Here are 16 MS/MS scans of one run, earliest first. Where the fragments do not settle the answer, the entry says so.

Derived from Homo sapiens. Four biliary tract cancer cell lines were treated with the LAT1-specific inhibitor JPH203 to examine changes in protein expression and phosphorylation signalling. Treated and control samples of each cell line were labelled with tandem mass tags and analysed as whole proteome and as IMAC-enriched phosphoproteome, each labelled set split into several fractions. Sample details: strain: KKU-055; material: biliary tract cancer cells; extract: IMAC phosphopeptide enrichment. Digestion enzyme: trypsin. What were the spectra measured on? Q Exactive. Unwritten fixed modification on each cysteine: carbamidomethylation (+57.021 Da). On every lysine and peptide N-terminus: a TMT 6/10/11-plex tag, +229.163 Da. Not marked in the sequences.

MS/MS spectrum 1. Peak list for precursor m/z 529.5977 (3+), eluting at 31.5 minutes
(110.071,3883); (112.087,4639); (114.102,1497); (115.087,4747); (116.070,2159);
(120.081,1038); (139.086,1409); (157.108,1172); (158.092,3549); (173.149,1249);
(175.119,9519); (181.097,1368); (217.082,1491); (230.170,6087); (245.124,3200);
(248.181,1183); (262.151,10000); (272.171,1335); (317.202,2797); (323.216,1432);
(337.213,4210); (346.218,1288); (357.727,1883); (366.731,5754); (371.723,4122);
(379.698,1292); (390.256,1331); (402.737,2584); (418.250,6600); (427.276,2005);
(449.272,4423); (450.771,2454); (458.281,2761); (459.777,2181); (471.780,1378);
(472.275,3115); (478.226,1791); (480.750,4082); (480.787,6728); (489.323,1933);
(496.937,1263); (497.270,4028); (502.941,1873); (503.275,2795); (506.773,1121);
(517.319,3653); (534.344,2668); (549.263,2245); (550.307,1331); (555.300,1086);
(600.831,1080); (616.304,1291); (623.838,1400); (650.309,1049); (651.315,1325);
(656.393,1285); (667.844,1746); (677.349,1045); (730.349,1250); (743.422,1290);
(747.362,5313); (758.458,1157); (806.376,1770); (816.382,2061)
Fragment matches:
262.151 y2
175.119 y1
418.250 b2
230.170 whole tag
747.362 y7
112.087 imm R-NH3
337.213 b4++
371.723 b5-H3PO4++
517.319 b3
158.092 y1-NH3
245.124 y2-NH3
317.202 b1
549.263 y5
816.382 y8-H3PO4
489.323 a3
478.226 y4
390.256 a2
656.393 b4-NH3
496.937 precursor-H3PO4+++
157.108 y1-H2O
650.309 y6
Best match: STVRS(ph)PTASESR (very strong, 99%)
Explained intensity: 46%; Cleavage: one end was not made by the enzyme

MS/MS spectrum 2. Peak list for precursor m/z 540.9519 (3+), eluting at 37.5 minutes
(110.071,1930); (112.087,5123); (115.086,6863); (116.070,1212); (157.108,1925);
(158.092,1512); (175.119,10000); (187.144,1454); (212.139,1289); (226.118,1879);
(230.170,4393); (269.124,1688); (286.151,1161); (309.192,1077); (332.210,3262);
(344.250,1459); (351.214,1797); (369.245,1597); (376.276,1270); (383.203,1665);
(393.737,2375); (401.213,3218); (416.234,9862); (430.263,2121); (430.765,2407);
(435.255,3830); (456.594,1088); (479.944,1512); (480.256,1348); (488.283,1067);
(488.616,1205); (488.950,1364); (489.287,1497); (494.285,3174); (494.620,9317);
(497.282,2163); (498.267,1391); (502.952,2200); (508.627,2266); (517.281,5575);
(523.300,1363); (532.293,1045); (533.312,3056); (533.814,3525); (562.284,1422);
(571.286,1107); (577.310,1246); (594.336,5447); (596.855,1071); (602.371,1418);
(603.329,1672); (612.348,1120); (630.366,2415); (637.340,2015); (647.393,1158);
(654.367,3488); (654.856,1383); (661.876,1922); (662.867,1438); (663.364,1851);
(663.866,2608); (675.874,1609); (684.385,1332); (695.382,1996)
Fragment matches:
175.119 y1
416.234 b2
517.281 a3
594.336 y6
112.087 imm R-NH3
230.170 whole tag
497.282 y5
695.382 y7
157.108 y1-H2O
226.118 int. PAG
351.214 y3-H2O
158.092 y1-NH3
480.256 y5-NH3
577.310 y6-NH3
Best match: DAEPPSPTPAGPPR with an M+3 precursor (moderate, 75%); or none of these (very weak, 25%)

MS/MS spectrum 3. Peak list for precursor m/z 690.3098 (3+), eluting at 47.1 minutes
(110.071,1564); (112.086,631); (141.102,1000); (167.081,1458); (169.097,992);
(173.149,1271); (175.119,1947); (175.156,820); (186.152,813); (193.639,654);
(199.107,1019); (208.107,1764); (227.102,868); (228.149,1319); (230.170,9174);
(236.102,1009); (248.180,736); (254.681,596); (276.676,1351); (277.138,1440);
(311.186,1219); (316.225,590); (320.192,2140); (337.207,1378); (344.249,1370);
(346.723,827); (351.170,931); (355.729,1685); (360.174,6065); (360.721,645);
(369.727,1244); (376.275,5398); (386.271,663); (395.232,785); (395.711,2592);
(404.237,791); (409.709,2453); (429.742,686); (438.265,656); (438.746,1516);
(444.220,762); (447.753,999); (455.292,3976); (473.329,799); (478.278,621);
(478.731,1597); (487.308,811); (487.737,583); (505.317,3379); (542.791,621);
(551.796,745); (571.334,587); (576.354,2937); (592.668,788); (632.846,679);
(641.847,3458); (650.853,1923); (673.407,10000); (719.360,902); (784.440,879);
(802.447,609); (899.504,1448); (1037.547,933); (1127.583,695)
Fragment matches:
673.407 y4
230.170 whole tag
360.174 b4-H3PO4++
376.275 y1
455.292 b2-H3PO4
505.317 y2
576.354 y3
409.709 b5-H3PO4++
899.504 y6
277.138 b2++
337.207 y4++
276.676 b3-H3PO4++
228.149 b2-H3PO4++
199.107 int. PE-CO
141.102 int. PA-CO
169.097 int. PA
784.440 y5-H2O
227.102 int. PE
487.308 y2-H2O
386.271 b1
193.639 b1++
112.086 imm R-NH3
802.447 y5
Best match: RS(ph)PS(ph)VSS(ph)PEPAEK (weak, 60%); or RS(ph)PS(ph)VS(ph)SPEPAEK (very weak, 25%); or RS(ph)PSVS(ph)S(ph)PEPAEK (very weak, 10%)
Too few site-determining ions to place the modification firmly.

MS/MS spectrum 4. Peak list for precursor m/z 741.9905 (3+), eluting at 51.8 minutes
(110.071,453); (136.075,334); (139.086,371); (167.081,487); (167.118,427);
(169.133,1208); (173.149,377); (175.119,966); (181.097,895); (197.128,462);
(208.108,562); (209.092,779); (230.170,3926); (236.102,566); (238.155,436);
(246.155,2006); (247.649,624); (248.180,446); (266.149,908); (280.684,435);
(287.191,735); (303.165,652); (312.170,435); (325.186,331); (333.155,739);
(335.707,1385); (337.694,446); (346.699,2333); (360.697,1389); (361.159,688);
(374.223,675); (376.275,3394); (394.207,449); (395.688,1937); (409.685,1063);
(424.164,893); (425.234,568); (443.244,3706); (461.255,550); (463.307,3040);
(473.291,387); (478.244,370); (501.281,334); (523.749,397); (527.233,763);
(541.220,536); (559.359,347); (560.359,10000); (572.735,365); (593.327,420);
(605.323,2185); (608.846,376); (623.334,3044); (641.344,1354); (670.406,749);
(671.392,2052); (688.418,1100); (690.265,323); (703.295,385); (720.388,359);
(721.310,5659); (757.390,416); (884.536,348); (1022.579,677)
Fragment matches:
560.359 y3
721.310 b5-H3PO4
230.170 whole tag
443.244 b3-H3PO4
376.275 y1
463.307 y2
671.392 y4-NH3
335.707 y4-H2O++
169.133 int. PV-CO
688.418 y4
670.406 y4-H2O
287.191 b1
374.223 b2
541.220 b3
197.128 int. PV
280.684 y3++
884.536 y6
325.186 int. PVQ
Best match: GSS(ph)PT(ph)PPCS(ph)PVQPSK (very strong, 98%)
Explained intensity: 53%

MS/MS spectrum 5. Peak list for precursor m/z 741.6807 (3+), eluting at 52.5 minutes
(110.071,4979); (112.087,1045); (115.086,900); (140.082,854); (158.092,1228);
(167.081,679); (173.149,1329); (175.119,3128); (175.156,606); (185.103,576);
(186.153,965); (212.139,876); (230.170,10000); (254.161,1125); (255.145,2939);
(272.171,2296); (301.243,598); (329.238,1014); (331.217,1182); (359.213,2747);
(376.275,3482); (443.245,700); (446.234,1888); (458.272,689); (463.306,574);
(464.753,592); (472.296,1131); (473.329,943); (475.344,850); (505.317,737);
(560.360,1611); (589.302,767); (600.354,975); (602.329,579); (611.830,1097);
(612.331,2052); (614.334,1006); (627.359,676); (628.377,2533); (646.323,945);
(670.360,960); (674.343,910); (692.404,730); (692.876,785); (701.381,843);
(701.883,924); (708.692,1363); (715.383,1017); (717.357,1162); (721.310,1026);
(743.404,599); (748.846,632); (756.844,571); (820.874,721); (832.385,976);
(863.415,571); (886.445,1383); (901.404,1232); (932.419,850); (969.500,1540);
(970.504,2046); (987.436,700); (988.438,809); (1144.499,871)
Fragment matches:
230.170 whole tag
175.119 y1
255.145 y2-NH3
359.213 b1
628.377 y6
272.171 y2
612.331 y11++ 13C
970.504 y9 13C
969.500 y9
901.404 b7-H3PO4
158.092 y1-NH3
331.217 a1
717.357 b5
254.161 y2-H2O
611.830 y11++
112.087 imm R-NH3
832.385 b6
646.323 b4
589.302 b3
743.404 y7
Best match: ETEGADS(ph)PRPEDSGIVPR with an M+2 precursor (very strong, 99%)
Explained intensity: 47%

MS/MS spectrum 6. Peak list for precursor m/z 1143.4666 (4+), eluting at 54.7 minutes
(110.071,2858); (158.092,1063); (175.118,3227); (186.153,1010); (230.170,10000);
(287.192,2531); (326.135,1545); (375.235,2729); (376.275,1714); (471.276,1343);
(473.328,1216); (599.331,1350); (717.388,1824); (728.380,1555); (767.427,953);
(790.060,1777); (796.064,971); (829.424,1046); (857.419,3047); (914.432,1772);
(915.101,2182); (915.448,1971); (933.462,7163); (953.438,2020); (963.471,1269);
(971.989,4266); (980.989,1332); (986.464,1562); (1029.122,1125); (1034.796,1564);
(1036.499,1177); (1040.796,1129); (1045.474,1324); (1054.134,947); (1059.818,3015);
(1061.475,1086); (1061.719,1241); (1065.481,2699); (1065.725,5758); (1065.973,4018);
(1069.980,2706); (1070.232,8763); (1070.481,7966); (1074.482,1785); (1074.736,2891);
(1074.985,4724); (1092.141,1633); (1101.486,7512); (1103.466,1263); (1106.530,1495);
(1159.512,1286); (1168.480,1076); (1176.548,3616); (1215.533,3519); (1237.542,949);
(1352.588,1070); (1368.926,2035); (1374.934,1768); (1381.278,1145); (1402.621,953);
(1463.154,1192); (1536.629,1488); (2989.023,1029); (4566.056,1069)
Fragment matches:
230.170 whole tag
1101.486 b8
933.462 y8
971.989 y15-H3PO4++
1176.548 y10
1215.533 b9
175.118 y1
857.419 b6
110.071 imm H
375.235 y3
287.192 b1
915.448 y8-H2O
717.388 y6
986.464 b7
728.380 b5
1536.629 b12-H3PO4
599.331 b4
471.276 b3
1159.512 y10-NH3
1036.499 y16-H3PO4++
1352.588 b10
158.092 y1-NH3
829.424 a6
Best match: GPSQEEEDNHS(ph)DEEDRAS(ph)EPKS(ph)QDQDSEVNELSR (strong, 90%)
Explained intensity: 44%

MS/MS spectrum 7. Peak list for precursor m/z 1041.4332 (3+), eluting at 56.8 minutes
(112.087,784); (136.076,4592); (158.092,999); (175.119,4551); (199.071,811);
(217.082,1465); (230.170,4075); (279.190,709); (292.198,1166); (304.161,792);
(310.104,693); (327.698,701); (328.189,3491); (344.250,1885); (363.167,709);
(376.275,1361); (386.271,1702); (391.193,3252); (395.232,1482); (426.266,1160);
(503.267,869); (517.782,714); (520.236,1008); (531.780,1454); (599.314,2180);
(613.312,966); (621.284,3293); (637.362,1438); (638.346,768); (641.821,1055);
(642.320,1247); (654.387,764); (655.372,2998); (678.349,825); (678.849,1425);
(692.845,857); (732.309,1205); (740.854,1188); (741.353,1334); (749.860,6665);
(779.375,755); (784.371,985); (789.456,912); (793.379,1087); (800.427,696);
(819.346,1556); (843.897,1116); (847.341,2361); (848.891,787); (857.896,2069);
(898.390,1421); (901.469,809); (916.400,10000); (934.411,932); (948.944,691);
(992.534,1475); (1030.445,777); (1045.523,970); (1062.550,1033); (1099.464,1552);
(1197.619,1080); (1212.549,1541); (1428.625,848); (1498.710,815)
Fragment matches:
916.400 y8-H3PO4
749.860 b12++
136.076 imm Y
175.119 y1
230.170 whole tag
621.284 y5
391.193 y3
386.271 b1
819.346 y7-H3PO4
217.082 int. TN(deam)
531.780 b8++
637.362 b4-NH3
741.353 b12-NH3++
642.320 b10++ 13C
732.309 y6-H2O
740.854 b12-H2O++
426.266 b2-NH3
641.821 b10++
1062.550 b8
520.236 y4
158.092 y1-NH3
784.371 b13-H3PO4++
1045.523 b8-NH3
613.312 b9++
503.267 b7++
1498.710 b12
199.071 int. TN(deam)-H2O
901.469 b6-NH3
304.161 y2
848.891 b14-H3PO4++
112.087 imm R-NH3
1030.445 y9-H3PO4
654.387 b4
327.698 b4++
800.427 b5-NH3
948.944 b16-H3PO4++
Best match: RGPNYTSGYGTN(deam)S(ph)ELSNPS(ph)ETESER (strong, 90%)
Explained intensity: 63%

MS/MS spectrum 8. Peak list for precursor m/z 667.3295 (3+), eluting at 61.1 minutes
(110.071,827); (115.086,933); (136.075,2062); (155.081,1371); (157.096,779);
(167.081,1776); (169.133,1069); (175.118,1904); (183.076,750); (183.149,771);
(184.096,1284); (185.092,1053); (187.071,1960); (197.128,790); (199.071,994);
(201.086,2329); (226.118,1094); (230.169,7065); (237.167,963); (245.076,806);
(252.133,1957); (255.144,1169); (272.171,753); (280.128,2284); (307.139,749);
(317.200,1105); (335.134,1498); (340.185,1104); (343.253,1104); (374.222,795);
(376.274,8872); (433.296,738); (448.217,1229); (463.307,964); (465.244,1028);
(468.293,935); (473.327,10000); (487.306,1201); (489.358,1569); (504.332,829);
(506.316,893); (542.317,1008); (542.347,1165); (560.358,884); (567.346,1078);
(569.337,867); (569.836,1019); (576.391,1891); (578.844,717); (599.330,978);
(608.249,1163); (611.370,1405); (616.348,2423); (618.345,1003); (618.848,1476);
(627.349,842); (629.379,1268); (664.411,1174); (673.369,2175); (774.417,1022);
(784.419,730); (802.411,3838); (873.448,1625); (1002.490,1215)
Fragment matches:
473.327 y2
376.274 y1
230.169 whole tag
802.411 b6
616.348 b4
673.369 b5
873.448 b7
629.379 y4-H3PO4
1002.490 b8
487.306 b3
542.347 y3-H2O
774.417 a6
237.167 y2++
560.358 y3
374.222 b2
272.171 y3-NH3++
Best match: GSLEGEAEAEAS(ph)SPK (weak, 60%); or GSLEGEAEAEASS(ph)PK (very weak, 35%)
Too few site-determining ions to place the modification firmly.

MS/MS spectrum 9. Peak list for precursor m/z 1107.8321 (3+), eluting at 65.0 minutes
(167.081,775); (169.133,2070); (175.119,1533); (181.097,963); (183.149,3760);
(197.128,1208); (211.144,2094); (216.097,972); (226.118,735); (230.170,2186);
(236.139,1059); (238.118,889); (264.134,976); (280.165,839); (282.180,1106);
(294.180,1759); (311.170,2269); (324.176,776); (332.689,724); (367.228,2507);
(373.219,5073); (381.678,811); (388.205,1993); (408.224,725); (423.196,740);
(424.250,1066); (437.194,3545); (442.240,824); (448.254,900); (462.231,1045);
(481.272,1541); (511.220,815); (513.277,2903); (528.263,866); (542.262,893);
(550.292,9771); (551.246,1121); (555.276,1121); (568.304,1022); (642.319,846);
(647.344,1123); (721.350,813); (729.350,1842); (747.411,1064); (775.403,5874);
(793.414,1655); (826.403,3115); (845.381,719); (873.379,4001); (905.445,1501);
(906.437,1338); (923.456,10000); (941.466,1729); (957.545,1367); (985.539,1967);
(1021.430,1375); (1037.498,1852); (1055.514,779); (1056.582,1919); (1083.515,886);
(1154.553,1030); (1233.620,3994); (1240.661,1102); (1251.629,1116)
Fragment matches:
923.456 y9-H3PO4
550.292 b4-H3PO4
775.403 b6-H3PO4
373.219 y3
873.379 b6
1233.620 y12-H3PO4
183.149 int. PL-CO
437.194 b6++
826.403 y8-H3PO4
513.277 y5-H3PO4
367.228 b1
311.170 int. PVN
230.170 whole tag
211.144 int. PL
169.133 int. PV-CO
388.205 b6-H3PO4++
985.539 b8-H3PO4
1056.582 b9-H3PO4
1037.498 y10-H3PO4
729.350 y7-H3PO4
481.272 b3
175.119 y1
1021.430 y9
197.128 int. PV
647.344 b5-H3PO4
555.276 int. PLSQE
282.180 int. PLA
424.250 b2
462.231 y9-H3PO4++
1154.553 b9
216.097 int. SQ
542.262 b8++
1083.515 b8
642.319 y6-H3PO4
442.240 y4-H3PO4
511.220 y9++
1055.514 a8
324.176 b5-H3PO4++
226.118 int. PQ
408.224 int. PVNP
845.381 a6
Best match: HGGS(ph)PQPLATT(ph)PLSQEPVNPPSEAS(ph)PTR (weak, 60%); or HGGS(ph)PQPLATTPLS(ph)QEPVNPPSEAS(ph)PTR (very weak, 25%); or HGGS(ph)PQPLAT(ph)TPLSQEPVNPPSEAS(ph)PTR (very weak, 10%)
Too few site-determining ions to place the modification firmly.

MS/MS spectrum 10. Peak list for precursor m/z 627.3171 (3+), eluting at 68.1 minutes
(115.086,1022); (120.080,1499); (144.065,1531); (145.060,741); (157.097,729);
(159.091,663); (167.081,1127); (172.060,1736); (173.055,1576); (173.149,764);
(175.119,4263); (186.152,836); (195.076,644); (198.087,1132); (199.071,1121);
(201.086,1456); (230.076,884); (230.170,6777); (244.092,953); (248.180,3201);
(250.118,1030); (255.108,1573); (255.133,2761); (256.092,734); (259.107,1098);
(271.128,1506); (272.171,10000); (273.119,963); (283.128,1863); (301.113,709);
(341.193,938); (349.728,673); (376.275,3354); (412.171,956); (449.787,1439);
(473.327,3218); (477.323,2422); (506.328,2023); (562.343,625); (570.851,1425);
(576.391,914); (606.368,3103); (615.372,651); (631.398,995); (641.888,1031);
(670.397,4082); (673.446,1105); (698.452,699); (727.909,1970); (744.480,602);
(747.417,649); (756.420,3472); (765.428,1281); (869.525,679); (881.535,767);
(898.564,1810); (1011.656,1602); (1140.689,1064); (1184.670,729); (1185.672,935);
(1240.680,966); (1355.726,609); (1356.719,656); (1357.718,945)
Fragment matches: no ion series assigned
Best match: not identified

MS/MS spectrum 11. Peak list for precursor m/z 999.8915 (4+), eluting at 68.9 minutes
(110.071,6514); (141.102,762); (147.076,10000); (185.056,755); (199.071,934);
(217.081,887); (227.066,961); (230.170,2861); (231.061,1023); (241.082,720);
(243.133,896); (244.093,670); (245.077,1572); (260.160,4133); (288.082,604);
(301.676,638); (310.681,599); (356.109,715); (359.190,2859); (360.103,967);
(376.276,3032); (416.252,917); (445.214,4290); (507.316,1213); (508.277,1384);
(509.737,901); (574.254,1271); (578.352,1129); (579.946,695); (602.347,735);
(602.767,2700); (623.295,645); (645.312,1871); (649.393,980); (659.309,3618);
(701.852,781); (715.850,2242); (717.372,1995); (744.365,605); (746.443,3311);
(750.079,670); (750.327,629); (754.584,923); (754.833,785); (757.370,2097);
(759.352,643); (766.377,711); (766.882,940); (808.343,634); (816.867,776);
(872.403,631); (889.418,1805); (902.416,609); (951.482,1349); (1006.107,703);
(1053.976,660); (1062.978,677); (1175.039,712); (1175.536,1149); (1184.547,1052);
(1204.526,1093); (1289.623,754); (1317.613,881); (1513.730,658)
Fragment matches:
147.076 y1
110.071 imm H
445.214 b6++
260.160 y2
659.309 b10++
230.170 whole tag
359.190 b4++
602.767 b9++
715.850 b11++
757.370 b5-NH3
717.372 b4
889.418 b6
245.077 int. DE
574.254 b8++
1204.526 b9
231.061 int. DD
227.066 int. DE-H2O
766.882 b12++ 13C
509.737 b7++
243.133 y2-NH3
217.081 int. DE-CO
1317.613 b10
1289.623 a10
602.347 b3
766.377 b12++
1062.978 b17-H3PO4++
244.093 int. QD
1513.730 b12-H2O
301.676 b3++
288.082 int. DDG
Best match: TRDDGDEEGLLTHS(ph)EEELEHS(ph)QDT(ph)DADDGALQ (very weak, 35%); or TRDDGDEEGLLT(ph)HSEEELEHS(ph)QDT(ph)DADDGALQ (very weak, 35%); or TRDDGDEEGLLT(ph)HS(ph)EEELEHS(ph)QDTDADDGALQ (very weak, 5%); or none of these (very weak, 25%)
Too few site-determining ions to place the modification firmly.

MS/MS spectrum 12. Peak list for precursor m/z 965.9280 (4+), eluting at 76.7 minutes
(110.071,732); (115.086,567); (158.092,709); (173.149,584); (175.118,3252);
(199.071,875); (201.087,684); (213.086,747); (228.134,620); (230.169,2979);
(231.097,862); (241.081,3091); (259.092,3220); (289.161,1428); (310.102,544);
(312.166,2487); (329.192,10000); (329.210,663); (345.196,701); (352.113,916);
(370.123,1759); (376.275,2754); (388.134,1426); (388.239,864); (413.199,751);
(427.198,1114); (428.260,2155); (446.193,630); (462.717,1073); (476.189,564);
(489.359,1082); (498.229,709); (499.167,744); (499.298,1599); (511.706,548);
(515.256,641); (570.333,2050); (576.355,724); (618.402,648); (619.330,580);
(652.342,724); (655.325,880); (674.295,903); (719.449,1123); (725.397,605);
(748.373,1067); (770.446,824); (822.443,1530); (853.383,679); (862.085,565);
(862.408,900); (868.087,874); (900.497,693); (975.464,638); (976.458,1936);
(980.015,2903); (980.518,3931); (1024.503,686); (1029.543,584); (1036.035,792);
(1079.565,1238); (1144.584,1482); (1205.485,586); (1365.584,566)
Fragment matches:
980.518 y17++ 13C
175.118 y1
230.169 whole tag
980.015 y17++
822.443 y7
289.161 y2
1079.565 y19++
388.239 b2
158.092 y1-NH3
498.229 y4-NH3
515.256 y4
725.397 y6
Best match: SAS(ph)S(ph)ES(ph)EAENLEAQPQSTVRPEEIPPIPENR (moderate, 75%); or none of these (very weak, 25%)

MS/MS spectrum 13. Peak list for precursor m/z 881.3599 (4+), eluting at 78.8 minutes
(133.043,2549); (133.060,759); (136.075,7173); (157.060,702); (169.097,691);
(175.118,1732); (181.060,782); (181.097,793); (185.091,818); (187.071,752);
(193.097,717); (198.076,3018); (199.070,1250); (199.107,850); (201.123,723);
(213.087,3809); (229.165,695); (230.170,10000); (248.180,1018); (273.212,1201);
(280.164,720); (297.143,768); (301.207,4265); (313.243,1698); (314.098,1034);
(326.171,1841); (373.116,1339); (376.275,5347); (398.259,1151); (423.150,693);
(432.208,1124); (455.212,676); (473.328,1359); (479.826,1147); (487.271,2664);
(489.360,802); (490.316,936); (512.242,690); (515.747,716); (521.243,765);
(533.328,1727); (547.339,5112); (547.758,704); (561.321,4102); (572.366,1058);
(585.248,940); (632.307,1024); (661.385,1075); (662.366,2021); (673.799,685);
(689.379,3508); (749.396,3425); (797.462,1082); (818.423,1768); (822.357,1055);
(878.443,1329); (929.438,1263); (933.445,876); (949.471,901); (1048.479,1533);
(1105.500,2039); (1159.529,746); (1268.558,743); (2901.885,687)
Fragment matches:
230.170 whole tag
136.075 imm Y
376.275 y1
547.339 y3
301.207 b1
561.321 b3
213.087 int. PD
689.379 b4
749.396 y5
133.043 imm C(cam)
1105.500 b8
662.366 y4
326.171 int. PDL
818.423 b5
533.328 a3
1048.479 b7
373.116 int. CPD
878.443 y6
273.212 a1
398.259 b2
661.385 a4
490.316 y2
949.471 y7
933.445 b6
185.091 int. PD-CO
455.212 int. PDLE
Best match: APYQEN(deam)DGY(ph)CPDLELS(ph)DSEAESDGNK (strong, 90%)
Explained intensity: 65%

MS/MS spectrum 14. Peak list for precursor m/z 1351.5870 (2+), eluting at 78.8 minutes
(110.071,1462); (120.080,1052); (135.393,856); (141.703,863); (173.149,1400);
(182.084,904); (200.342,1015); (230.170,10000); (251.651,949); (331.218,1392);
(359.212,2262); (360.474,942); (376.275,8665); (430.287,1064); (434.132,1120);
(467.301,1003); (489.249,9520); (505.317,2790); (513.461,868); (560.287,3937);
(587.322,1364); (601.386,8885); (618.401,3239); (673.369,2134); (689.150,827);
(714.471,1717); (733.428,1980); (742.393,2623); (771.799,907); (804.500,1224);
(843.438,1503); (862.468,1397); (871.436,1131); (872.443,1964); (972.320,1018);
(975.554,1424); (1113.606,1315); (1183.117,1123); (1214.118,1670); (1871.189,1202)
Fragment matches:
230.170 whole tag
489.249 b3
376.275 y1
560.287 b4
618.401 y3
505.317 y2
742.393 b6-H3PO4
673.369 b5
733.428 y4
110.071 imm H
975.554 y6
862.468 y5
871.436 b7-H3PO4
Best match: GSDALS(ph)ETS(ph)SVS(ph)HIEDLEK (very weak, 20%); or GSDALS(ph)ETSS(ph)VS(ph)HIEDLEK (very weak, 15%); or GSDALS(ph)ETS(ph)S(ph)VSHIEDLEK (very weak, 15%); or GSDALS(ph)ET(ph)SSVS(ph)HIEDLEK (very weak, 10%); or none of these (weak, 40%)
Too few site-determining ions to place the modification firmly.

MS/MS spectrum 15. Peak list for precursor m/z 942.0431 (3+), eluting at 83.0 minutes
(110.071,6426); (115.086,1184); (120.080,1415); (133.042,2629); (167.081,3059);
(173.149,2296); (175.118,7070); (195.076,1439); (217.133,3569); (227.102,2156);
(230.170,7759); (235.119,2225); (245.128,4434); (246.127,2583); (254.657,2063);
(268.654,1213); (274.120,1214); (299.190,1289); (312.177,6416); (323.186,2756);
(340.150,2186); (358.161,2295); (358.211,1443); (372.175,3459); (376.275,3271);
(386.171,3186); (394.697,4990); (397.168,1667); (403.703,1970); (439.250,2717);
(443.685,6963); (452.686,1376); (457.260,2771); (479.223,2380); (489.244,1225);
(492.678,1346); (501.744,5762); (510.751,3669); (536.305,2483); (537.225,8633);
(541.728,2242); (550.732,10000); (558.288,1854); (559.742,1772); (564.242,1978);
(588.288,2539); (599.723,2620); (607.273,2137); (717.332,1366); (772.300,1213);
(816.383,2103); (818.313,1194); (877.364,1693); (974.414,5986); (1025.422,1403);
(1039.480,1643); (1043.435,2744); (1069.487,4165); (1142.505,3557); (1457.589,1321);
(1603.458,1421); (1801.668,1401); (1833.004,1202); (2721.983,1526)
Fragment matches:
550.732 b8-H3PO4++
537.225 b3-H3PO4
230.170 whole tag
175.118 y1
443.685 b6-H3PO4++
110.071 imm H
312.177 y2
974.414 y7
1142.505 y9-H3PO4
386.171 b5-H3PO4++
1043.435 y8-H3PO4
133.042 imm C(cam)
599.723 b8++
246.127 int. LC-CO
588.288 y4
235.119 int. PH
607.273 b9-H3PO4++
564.242 int. PHDVD
877.364 y6
397.168 b1
120.080 imm F
717.332 y5
492.678 b6++
274.120 int. LC
Best match: S(ph)AS(ph)PHDVDLCLVS(ph)PCEFEHR (very strong, 99%)
Explained intensity: 51%

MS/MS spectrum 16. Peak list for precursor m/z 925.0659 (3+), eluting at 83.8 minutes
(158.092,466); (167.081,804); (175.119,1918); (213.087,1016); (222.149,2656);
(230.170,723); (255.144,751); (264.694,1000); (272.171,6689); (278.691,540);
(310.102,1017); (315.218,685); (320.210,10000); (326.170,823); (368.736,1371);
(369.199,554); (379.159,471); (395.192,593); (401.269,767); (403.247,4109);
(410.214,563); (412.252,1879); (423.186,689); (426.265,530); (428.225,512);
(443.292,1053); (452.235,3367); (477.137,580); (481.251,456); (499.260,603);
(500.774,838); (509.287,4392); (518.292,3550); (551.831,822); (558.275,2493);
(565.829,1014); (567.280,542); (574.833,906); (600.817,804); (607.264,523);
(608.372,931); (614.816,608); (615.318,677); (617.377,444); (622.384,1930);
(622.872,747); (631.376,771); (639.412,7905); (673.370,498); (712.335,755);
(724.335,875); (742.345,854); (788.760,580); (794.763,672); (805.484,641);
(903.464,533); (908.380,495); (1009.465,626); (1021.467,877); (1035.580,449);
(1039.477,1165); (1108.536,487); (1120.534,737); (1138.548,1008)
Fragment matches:
320.210 b4-H3PO4++
639.412 b4-H3PO4
272.171 y2
452.235 b6-H3PO4++
222.149 b2++
558.275 b8-H3PO4++
175.119 y1
368.736 b5-H3PO4++
443.292 b2
213.087 int. PD
742.345 y7-H3PO4
326.170 int. PDI
255.144 y2-NH3
230.170 whole tag
615.318 b9-H3PO4++ 13C
614.816 b9-H3PO4++
499.260 y5-H3PO4
477.137 int. PS(ph)PD
369.199 b4++
278.691 b3++
903.464 b6-H3PO4
426.265 b2-NH3
607.264 b8++
428.225 y4-H3PO4
158.092 y1-NH3
Best match: GRLT(ph)PS(ph)PDIIVLS(ph)DNEASS(ph)PR (strong, 90%); or GRLT(ph)PS(ph)PDIIVLS(ph)DNEAS(ph)SPR (very weak, 5%)
Too few site-determining ions to place the modification firmly.
Explained intensity: 54%